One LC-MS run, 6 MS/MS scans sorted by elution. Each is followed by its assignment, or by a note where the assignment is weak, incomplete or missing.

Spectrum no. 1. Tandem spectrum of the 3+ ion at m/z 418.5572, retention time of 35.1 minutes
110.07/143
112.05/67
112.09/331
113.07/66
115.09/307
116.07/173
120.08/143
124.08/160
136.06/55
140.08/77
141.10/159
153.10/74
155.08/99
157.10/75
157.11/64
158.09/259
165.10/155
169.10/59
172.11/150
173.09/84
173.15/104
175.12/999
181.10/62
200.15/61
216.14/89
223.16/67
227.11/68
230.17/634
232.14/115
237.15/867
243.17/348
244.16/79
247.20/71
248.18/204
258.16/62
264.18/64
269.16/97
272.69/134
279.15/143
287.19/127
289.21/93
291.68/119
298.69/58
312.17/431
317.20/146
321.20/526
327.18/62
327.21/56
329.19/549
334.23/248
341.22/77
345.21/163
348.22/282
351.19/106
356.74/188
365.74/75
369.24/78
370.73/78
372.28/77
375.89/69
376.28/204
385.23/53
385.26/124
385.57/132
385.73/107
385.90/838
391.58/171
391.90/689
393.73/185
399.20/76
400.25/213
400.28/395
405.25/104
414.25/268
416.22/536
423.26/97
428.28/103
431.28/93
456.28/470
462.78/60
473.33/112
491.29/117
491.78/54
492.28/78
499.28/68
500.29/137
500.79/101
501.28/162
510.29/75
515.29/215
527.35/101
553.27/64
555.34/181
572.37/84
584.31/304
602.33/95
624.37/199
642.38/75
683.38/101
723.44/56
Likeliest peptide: (tmt)-SRVS(ph)VSPGR
Confidence in the match: very high, 99%
PTMs: a TMT 6/10/11-plex tag on the N-terminus and phosphorylation on S4; Explained intensity: 48%; Protein: Serine/arginine repetitive matrix protein 1 (SRRM1, Q8IYB3); Protein's organism: Homo sapiens
Fragment assignments: 175.12 = y1, 232.14 = y2, 329.19 = y3, 165.10 = y3++, 416.22 = y4, 515.29 = y5, 317.20 = b1, 237.15 = b2++, 572.37 = b3, 157.11 = y1-H2O, 158.09 = y1-NH3, 312.17 = y3-NH3, 399.20 = y4-NH3, 584.31 = y6-H3PO4, 683.38 = y7-H3PO4, 456.28 = b2-NH3, 555.34 = b3-NH3, 321.20 = b4-H3PO4++, 370.73 = b5-H3PO4++, 414.25 = b6-H3PO4++, 462.78 = b7-H3PO4++, 491.29 = b8-H3PO4++, 289.21 = a1, 385.90 = precursor-H3PO4+++, 155.08 = int PG, 112.09 = imm(R-NH3), 230.17 = whole tag

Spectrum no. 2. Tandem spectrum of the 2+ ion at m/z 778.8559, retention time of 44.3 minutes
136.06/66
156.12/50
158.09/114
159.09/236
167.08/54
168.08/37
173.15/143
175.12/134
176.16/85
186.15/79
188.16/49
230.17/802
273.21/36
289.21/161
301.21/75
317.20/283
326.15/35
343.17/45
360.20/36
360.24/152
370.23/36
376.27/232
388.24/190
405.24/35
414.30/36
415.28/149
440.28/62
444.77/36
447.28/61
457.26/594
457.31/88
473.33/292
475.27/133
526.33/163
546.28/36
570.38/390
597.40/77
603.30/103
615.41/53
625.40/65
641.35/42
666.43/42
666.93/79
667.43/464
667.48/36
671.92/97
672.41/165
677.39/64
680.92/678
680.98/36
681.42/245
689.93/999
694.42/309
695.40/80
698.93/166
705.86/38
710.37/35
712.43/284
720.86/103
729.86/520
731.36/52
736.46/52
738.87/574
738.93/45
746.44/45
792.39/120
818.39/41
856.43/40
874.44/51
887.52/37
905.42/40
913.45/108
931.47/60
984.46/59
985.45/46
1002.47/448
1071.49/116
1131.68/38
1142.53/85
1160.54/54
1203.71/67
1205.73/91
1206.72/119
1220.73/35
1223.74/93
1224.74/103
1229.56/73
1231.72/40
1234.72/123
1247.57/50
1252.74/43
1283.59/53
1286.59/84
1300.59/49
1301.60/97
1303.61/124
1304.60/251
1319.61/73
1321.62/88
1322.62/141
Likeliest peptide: (tmt)-SAS(ph)PSSQGWQGR
Confidence in the match: very high, 99%
PTMs: a TMT 6/10/11-plex tag on the N-terminus and phosphorylation on S3; Explained intensity: 33%; Protein: Peroxisome proliferator-activated receptor gamma coactivator-related protein 1 (PPRC1, Q5VV67); Protein's organism: Homo sapiens
Fragment assignments: 175.12 = y1, 360.20 = y3, 546.28 = y4, 603.30 = y5, 731.36 = y6, 818.39 = y7, 905.42 = y8, 1002.47 = y9, 317.20 = b1, 388.24 = b2, 158.09 = y1-NH3, 343.17 = y3-NH3, 984.46 = y9-H2O, 985.45 = y9-NH3, 1071.49 = y10-H3PO4, 1142.53 = y11-H3PO4, 370.23 = b2-H2O, 457.26 = b3-H3PO4, 641.35 = b5-H3PO4, 856.43 = b7-H3PO4, 913.45 = b8-H3PO4, 289.21 = a1, 360.24 = a2, 729.86 = precursor-H3PO4++, 159.09 = imm(W), 230.17 = whole tag

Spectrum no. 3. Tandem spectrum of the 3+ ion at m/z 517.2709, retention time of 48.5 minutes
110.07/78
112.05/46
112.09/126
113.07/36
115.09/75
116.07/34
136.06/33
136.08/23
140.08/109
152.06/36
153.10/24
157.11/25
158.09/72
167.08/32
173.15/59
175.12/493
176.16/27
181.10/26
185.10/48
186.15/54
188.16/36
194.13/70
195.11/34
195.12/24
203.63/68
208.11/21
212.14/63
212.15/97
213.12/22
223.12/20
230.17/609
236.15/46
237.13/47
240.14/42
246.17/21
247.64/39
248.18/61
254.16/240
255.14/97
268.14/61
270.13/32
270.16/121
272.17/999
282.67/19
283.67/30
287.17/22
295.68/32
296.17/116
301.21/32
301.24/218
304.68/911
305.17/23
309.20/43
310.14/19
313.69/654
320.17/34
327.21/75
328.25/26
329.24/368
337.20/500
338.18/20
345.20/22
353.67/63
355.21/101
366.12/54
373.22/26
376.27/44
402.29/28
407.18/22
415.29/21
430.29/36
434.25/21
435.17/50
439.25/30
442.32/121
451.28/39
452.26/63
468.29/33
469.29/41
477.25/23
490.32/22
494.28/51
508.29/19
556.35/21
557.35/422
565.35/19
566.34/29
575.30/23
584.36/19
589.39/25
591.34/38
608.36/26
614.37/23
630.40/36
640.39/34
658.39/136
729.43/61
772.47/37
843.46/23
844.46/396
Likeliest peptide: (tmt)-VLDTADPRT(ph)PR
Confidence in the match: very high, 99%
PTMs: a TMT 6/10/11-plex tag on the N-terminus and phosphorylation on T9; Explained intensity: 57%; Protein: Centromere protein T (CENPT, Q96BT3); Protein's organism: Homo sapiens
Fragment assignments: 175.12 = y1, 272.17 = y2, 353.67 = y5++, 329.24 = b1, 442.32 = b2, 557.35 = b3, 658.39 = b4, 729.43 = b5, 844.46 = b6, 157.11 = y1-H2O, 158.09 = y1-NH3, 254.16 = y2-H2O, 255.14 = y2-NH3, 355.21 = y3-H3PO4, 435.17 = y3-H2O, 608.36 = y5-H3PO4, 304.68 = y5-H3PO4++, 640.39 = b4-H2O, 301.24 = a1, 630.40 = a4, 112.09 = imm(R-NH3), 230.17 = whole tag

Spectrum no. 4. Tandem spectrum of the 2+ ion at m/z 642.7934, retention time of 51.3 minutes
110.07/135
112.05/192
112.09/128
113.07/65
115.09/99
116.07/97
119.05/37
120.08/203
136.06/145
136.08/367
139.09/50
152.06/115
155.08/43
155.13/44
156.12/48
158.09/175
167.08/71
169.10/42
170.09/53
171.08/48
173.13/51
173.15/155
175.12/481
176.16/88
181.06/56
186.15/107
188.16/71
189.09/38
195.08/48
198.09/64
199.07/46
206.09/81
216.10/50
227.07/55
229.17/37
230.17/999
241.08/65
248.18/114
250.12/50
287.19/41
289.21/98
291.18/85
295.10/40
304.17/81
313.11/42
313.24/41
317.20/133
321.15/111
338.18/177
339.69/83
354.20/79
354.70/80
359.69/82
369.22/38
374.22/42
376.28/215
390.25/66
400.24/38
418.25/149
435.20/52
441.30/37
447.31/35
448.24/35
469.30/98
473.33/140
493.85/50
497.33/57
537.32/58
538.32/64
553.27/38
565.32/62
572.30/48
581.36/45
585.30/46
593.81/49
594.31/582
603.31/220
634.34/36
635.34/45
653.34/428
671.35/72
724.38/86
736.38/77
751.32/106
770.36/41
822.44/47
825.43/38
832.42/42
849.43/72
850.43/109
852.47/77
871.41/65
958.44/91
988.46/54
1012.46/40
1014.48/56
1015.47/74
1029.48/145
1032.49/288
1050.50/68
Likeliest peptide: (tmt)-STFS(ph)TNYR
Confidence in the match: high, 95%
Runners-up: (tmt)-STFST(ph)NYR [very low, 5%]
Localization is not certain.
PTMs: a TMT 6/10/11-plex tag on the N-terminus and phosphorylation on S4; Explained intensity: 34%; Protein: Keratin, type I cytoskeletal 18 (KRT18, P05783); Protein's organism: Homo sapiens
Fragment assignments (top candidate): 175.12 = y1, 338.18 = y2, 553.27 = y4, 317.20 = b1, 418.25 = b2, 565.32 = b3, 158.09 = y1-NH3, 321.15 = y2-NH3, 435.20 = y3-NH3, 400.24 = b2-H2O, 634.34 = b4-H3PO4, 849.43 = b6-H3PO4, 289.21 = a1, 390.25 = a2, 537.32 = a3, 593.81 = precursor-H3PO4++, 112.09 = imm(R-NH3), 120.08 = imm(F), 136.08 = imm(Y), 230.17 = whole tag

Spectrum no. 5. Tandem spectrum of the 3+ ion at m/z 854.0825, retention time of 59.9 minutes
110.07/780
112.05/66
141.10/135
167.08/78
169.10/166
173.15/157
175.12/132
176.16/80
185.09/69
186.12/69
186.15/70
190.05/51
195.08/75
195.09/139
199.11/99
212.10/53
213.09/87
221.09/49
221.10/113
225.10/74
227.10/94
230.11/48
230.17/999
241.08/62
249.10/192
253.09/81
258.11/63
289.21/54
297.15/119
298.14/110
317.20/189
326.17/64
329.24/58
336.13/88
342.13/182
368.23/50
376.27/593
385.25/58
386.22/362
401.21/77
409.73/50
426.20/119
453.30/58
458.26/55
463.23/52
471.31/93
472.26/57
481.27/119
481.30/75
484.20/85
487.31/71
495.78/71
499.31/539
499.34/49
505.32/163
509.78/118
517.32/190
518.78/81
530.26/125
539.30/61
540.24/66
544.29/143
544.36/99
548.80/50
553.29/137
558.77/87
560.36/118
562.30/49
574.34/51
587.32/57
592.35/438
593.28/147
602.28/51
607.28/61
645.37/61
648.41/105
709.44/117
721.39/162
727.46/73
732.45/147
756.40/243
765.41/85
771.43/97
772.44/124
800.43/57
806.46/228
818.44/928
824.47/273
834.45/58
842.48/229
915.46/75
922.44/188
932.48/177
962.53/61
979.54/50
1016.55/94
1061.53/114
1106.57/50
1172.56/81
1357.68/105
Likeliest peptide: (tmt)-SS(ph)LPLDHGSPAQENPESEK(tmt)
Confidence in the match: high, 95%
PTMs: a TMT 6/10/11-plex tag on the N-terminus, phosphorylation on S2 and a TMT 6/10/11-plex tag on K19; Explained intensity: 66%; Protein: DENN domain-containing protein 4C (DENND4C, Q5VZ89); Protein's organism: Homo sapiens
Fragment assignments: 376.27 = y1, 505.32 = y2, 592.35 = y3, 721.39 = y4, 818.44 = y5, 409.73 = y5++, 932.48 = y6, 1061.53 = y7, 1357.68 = y10, 317.20 = b1, 484.20 = b2, 922.44 = b6, 530.26 = b7++, 558.77 = b8++, 602.28 = b9++, 487.31 = y2-H2O, 574.34 = y3-H2O, 800.43 = y5-H2O, 401.21 = y5-NH3++, 915.46 = y6-NH3, 1172.56 = y8-NH3, 386.22 = b2-H3PO4, 499.31 = b3-H3PO4, 709.44 = b5-H3PO4, 824.47 = b6-H3PO4, 481.27 = b7-H3PO4++, 509.78 = b8-H3PO4++, 553.29 = b9-H3PO4++, 593.28 = b9-H2O++, 289.21 = a1, 141.10 = int PA-CO, 167.08 = int SP-H2O, 169.10 = int PA, 185.09 = int SP, 195.09 = int HG, 199.11 = int PE-CO, 212.10 = int NP, 225.10 = int DH-CO, 227.10 = int PE, 230.11 = int QE-CO, 253.09 = int DH, 258.11 = int QE, 297.15 = int PAQ, 326.17 = int PLD, 426.20 = int PAQE, 463.23 = int PLDH, 540.24 = int PAQEN, 607.28 = int PLDHGS, 110.07 = imm(H), 230.17 = whole tag

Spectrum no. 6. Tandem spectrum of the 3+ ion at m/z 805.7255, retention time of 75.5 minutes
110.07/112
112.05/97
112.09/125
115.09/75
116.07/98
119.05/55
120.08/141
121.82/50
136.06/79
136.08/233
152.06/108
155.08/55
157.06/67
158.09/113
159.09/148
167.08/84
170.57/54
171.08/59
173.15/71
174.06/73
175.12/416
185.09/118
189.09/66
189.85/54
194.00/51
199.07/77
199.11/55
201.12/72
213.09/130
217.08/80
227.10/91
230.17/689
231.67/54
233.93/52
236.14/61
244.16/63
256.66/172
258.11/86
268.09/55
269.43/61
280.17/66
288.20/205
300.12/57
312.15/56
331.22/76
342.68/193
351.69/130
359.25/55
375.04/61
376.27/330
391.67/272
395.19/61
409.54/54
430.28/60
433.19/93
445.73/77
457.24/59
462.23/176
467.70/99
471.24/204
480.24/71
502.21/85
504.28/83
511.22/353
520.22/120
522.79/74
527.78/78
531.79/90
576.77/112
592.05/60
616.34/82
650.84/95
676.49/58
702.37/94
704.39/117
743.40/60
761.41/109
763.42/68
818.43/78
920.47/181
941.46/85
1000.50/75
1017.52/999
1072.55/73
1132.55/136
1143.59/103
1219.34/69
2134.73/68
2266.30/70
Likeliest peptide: (tmt)-RGS(ph)GDTSSLIDPDTSLSELR
Confidence in the match: moderate, 65%
Runners-up: (tmt)-RGSGDTSS(ph)LIDPDTSLSELR [very low, 30%]
Localization is not certain.
Protein: Leucine-rich repeat flightless-interacting protein 2 (LRRFIP2, Q9Y608); Protein's organism: Homo sapiens
Fragment assignments (top candidate): 175.12 = y1, 288.20 = y2, 504.28 = y4, 704.39 = y6, 920.47 = y8, 1017.52 = y9, 1132.55 = y10, 391.67 = b5++, 158.09 = y1-NH3, 1000.50 = y9-NH3, 256.66 = b3-H3PO4++, 342.68 = b5-H3PO4++, 433.19 = b6-H2O++, 480.24 = b8-H3PO4++, 520.22 = b8-H2O++, 1072.55 = b9-H3PO4, 576.77 = b9-H2O++, 650.84 = b11-H3PO4++, 112.09 = imm(R-NH3), 230.17 = whole tag

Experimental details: Source organism: Homo sapiens. Digestion enzyme: trypsin. The instrument was Q Exactive.